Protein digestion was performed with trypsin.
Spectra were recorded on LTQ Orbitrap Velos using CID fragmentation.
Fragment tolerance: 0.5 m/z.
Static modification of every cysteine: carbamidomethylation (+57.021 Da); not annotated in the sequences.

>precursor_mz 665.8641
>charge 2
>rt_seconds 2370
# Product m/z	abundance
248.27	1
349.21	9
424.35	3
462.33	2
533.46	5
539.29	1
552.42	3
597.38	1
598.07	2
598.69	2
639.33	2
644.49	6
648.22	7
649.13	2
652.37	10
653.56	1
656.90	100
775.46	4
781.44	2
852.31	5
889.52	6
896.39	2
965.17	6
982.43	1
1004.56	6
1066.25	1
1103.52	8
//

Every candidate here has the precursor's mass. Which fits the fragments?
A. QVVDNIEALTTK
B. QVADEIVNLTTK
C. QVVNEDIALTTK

Choice A (QVVDNIEALTTK). Matching the b and y ions to the spectrum gives 10 for A, 6 for B and 8 for C.

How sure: high, 99%
Peak annotations: 248.27 (y2), 349.21 (y3), 424.35 (b4-H2O), 462.33 (y4), 533.46 (y5), 539.29 (b5-NH3), 552.42 (y10^2+), 644.49 (y6-H2O), 652.37 (b6-NH3), 653.56 (b6-NH3 isotope), 656.90 (parent-H2O^2+), 775.46 (y7), 852.31 (b8-NH3), 889.52 (y8), 1004.56 (y9), 1103.52 (y10)